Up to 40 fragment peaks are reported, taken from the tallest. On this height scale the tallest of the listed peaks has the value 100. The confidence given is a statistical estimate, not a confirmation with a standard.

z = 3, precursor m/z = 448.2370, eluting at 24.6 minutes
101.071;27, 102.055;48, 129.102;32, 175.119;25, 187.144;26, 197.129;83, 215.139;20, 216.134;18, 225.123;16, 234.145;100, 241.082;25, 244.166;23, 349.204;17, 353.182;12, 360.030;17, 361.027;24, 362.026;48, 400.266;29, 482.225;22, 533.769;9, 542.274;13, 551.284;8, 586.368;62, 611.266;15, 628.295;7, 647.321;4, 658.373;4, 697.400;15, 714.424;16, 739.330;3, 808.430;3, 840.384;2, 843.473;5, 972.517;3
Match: QLEEEQSVRPK - 99%
Mods: none | Share of listed intensity explained: 47% | Backbone bonds with an ion: 7 of 10 | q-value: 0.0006 | Source protein: G2/mitotic-specific cyclin-B1 (Ccnb1, P24860) | Protein positions: 177-187 | Taxon: Mus musculus
Identified fragments: 101.07 a1; 102.06 imm E; 129.10 y1-18; 225.12 b2-17; 244.17 y2; 349.20 y6-17^2+; 353.18 b3-18; 400.27 y3; 482.23 b4-18; 542.27 y9-18^2+; 551.28 y9^2+; 586.37 y5; 611.27 b5-18; 697.40 y6-17; 714.42 y6; 739.33 b6-18; 843.47 y7; 972.52 y8

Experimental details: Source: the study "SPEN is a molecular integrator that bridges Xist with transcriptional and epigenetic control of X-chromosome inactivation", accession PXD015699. Sample: Mus musculus. The sample: material: nuclear extract; extract: GFP-trap immunoprecipitate. The enzyme used for digestion was trypsin. The fragmentation method was HCD, and the measurements were made on Q Exactive HF-X.